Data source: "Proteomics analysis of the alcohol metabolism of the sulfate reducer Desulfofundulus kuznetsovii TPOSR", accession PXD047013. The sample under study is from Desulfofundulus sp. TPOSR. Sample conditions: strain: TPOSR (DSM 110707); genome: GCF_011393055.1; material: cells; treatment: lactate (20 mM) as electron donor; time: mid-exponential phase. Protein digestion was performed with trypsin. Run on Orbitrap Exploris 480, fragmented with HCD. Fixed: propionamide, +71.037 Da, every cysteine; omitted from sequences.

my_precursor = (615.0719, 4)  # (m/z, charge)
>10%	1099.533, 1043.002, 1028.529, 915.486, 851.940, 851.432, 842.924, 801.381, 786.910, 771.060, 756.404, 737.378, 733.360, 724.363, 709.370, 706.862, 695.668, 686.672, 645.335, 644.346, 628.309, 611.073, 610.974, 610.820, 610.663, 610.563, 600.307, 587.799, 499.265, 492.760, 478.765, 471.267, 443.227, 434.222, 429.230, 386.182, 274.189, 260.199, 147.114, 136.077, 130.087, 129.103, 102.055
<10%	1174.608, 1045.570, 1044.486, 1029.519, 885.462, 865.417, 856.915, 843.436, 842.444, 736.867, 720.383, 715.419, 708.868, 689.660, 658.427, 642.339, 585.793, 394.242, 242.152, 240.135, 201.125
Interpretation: RDNLEKEVGELEEEERELLK (secure, 99%)
Modifications: none; Intensity explained: 82%; Bonds covered: 15 of 19
Annotation: y(1)-H2O at 129.10 | b(5) at 628.31 | y(12)++ at 737.38 | b(7)++ at 443.23 | y(13)++ at 786.91 | y(14)++ iso1 at 851.94 | y(1) at 147.11 | b(8)++ at 492.76 | b(17)+++ at 695.67 | b(4) at 499.27 | y(14)++ at 851.43 | immonium E at 102.06 | b(7)-H2O++ at 434.22 | y(1)-NH3 at 130.09 | b(18)+++ at 733.36 | b(6) at 756.40 | precursor-NH3++++ iso1 at 611.07 | y(10)++ at 644.35 | precursor-NH3++++ at 610.82 | y(15)++ at 915.49 | y(15)+++ at 610.66 | b(19)+++ at 771.06 | y(2) at 260.20 | b(18)++ at 1099.53 | b(3) at 386.18 | y(14)-NH3++ at 842.92 | b(17)++ at 1043.00 | a(4) at 471.27 | precursor-H2O++++ at 610.56 | b(12)++ at 706.86 | y(11)++ iso1 at 709.37 | y(9)++ at 587.80 | y(8)-NH3 at 1028.53 | y(14)-H2O++ at 842.44 | y(9) at 1174.61 | y(8) at 1045.57 | y(11)++ at 708.87 | b(10)++ at 585.79 | y(6)++ at 394.24 | y(5) at 658.43 | b(7) at 885.46 | b(11)++ at 642.34